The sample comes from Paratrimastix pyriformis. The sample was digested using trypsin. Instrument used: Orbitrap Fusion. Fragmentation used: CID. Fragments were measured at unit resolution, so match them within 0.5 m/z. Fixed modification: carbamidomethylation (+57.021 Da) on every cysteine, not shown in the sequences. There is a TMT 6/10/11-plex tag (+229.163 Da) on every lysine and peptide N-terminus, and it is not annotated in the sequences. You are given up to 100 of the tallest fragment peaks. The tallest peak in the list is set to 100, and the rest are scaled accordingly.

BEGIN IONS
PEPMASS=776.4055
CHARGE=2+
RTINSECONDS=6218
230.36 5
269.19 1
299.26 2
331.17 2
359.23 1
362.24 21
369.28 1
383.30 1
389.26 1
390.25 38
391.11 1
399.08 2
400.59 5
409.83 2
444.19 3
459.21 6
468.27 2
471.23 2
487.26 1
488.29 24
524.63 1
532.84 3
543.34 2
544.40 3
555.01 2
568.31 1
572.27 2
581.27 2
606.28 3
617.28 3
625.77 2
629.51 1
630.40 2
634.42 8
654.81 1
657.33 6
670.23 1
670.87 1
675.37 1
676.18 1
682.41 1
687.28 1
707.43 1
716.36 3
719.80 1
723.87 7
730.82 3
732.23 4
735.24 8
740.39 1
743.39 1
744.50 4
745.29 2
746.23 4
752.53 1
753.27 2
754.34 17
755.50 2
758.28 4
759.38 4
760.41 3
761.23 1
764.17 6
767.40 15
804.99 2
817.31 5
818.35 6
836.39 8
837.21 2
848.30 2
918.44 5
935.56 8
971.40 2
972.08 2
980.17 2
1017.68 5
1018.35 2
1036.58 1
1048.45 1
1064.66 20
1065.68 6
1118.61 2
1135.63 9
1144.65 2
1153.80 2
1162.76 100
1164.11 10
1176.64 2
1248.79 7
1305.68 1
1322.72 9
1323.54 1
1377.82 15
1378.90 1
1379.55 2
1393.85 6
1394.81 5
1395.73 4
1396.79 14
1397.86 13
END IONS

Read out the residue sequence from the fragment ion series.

At charge 2+, a precursor m/z of 776.4055 gives a neutral mass of 1550.796 Da.

y-ion ladder, read starting at the C-terminus, from H2O plus a proton (19.018):
y 488.29: +469.27 = a gap (residues unknown)
y 716.36: +228.07 = possibly D + L/I, or E + V, or M + P, or N + N
y 1162.76: +446.40 = a gap (residues unknown)
Remainder from the last y ion to MH+: 389.04 = C(+57.02) with the terminal +229.16

With a proton (1.007) as the starting point, the b ladder from the N-terminus reads:
b1 390.25: +389.24 = C(+57.02) with the terminal +229.16
b3 634.42: +244.17 = possibly D + E, or F + P, or L/I + M, or M(+15.99) + P
b4 735.24: +100.82 = T
b5 836.39: +101.15 = T
b6 935.56: +99.17 = V
b7 1064.66: +129.10 = E
b8 1135.63: +70.97 = A
b9 1248.79: +113.16 = L/I
b10 1377.82: +129.03 = E
Subtract the last b ion from the whole peptide (MH+, less water): 155.97 = R

Combined: C(244.17 Da)TTVEALER. These steps give only the mass of each gap. I and L are not distinguished.

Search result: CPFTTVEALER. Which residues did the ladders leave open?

PF accounts for the 244.17 gap (calc. 244.121).
The whole peptide comes to 1550.797 Da, against 1550.796 measured.

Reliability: 99%
Interpreted peaks:
488.29 → y4
716.36 → y6
1162.76 → y10
390.25 → b1
634.42 → b3
735.24 → b4
836.39 → b5
935.56 → b6
1064.66 → b7
1135.63 → b8
1248.79 → b9
1377.82 → b10
471.23 → y4-NH3
818.35 → b5-H2O
362.24 → a1
459.21 → a2
606.28 → a3
767.40 → precursor-H2O 2+
391.11 → b1 isotope
837.21 → b5 isotope
1378.90 → b10 isotope